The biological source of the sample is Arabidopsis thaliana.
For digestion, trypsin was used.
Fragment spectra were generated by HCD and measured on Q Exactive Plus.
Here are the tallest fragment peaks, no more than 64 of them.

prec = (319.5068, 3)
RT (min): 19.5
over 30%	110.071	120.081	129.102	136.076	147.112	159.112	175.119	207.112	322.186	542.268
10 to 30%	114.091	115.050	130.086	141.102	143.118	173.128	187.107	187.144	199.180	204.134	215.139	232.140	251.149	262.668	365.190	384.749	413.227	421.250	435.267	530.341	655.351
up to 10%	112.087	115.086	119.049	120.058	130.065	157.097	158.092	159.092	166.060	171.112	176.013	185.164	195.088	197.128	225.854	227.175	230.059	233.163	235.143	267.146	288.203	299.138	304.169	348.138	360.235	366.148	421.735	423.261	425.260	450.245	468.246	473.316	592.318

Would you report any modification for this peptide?
None to report.

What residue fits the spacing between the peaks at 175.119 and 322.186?
A gap of 147.067 fits phenylalanine (F), residue mass 147.068.

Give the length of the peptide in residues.
9 amino acid residues.

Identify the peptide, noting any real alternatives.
{"GGLHGNVFR": 0.99}

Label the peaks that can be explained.
immonium F: 120.081
y1: 175.119
immonium H: 110.071
y2: 322.186
y3: 421.250
b4: 365.190
b2: 115.050
y8^2: 450.245
y5: 592.318
y1-17: 158.092
immonium R-17: 112.087
y7^2: 421.735

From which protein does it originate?
Alanine--glyoxylate aminotransferase 2 homolog 1, mitochondrial (AGT2, Q940M2), residues 442 to 450 (shared; other genes: 2).